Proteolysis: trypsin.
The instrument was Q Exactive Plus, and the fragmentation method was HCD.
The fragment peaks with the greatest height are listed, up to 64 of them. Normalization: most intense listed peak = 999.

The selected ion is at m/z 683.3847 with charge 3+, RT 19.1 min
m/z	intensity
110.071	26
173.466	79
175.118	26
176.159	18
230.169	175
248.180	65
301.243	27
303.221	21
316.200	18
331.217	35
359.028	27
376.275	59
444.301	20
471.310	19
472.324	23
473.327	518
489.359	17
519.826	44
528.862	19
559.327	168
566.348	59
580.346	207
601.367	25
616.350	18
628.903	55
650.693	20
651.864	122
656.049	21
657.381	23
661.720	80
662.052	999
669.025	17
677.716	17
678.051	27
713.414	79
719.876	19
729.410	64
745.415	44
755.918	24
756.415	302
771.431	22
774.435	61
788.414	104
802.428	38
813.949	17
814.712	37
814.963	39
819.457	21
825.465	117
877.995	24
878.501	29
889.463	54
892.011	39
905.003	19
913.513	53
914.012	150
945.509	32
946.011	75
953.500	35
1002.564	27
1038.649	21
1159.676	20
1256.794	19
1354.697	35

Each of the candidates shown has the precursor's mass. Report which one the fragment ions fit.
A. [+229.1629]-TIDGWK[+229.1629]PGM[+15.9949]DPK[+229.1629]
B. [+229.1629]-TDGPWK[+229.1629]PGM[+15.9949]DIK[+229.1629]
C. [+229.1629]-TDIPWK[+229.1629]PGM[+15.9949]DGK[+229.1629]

A, peptide [+229.1629]-TIDGWK[+229.1629]PGM[+15.9949]DPK[+229.1629]. b and y ions matched in the spectrum: 13 for A, 3 for B and 4 for C.

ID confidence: confident
Marked peaks:
ion	m/z
cleaved tag	230.169
a(1)	303.221
b(1)	331.217
y(1)	376.275
b(2)	444.301
y(2)	473.327
b(3)	559.327
b(6)^2	580.346
internal GWK[+229.1629]	601.367
b(4)	616.350
b(8)^2	657.381
prec-CH4SO^3	662.052
y(9)-CH4SO^2	713.414
y(9)^2	745.415
a(5)	774.435
b(10)^2	788.414
b(5)	802.428
y(6)-CH4SO	825.465
y(6)	889.463
b(6)	1159.676